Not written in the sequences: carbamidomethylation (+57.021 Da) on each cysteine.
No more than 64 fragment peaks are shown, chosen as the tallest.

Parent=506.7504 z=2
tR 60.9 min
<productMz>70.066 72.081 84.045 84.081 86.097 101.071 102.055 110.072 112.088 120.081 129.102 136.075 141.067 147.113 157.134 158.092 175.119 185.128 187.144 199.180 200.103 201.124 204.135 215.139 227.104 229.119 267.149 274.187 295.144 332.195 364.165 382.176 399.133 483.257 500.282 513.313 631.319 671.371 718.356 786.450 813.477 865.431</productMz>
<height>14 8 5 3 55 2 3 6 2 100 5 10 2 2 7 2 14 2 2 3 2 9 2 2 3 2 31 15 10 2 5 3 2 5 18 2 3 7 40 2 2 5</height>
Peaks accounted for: 175.119 (y1 +R), 274.187 (y2 +V), 500.282 (y4 +PE), 631.319 (y5 +M), 718.356 (y6 +S), 865.431 (y7 +F), 295.144 (b2 +FF), 382.176 (b3 +S), 158.092 (y1-NH3), 483.257 (y4-NH3), 364.165 (b3-H2O), 267.149 (a2), 201.124 (internal EV-CO), 227.104 (internal PE), 229.119 (internal EV), 70.066 (immonium P), 72.081 (immonium V), 84.045 (immonium E-H2O), 102.055 (immonium E), 112.088 (immonium R-NH3), 120.081 (immonium F)
Leading candidate: FFSMPEVR (very strong)
Modifications: none
Formula: C47H69N11O12S
Calculated monoisotopic mass: 1011.4848 Da
Mass error: +1.4 ppm
Matched intensity: 71%
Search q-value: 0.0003
Residues whose order the peaks leave open: P5-E6

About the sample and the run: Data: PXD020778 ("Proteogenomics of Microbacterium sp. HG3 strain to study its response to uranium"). The sample was taken from Microbacterium sp. Peptides were generated by digestion with trypsin. The experiment used Q Exactive HF as its mass spectrometer.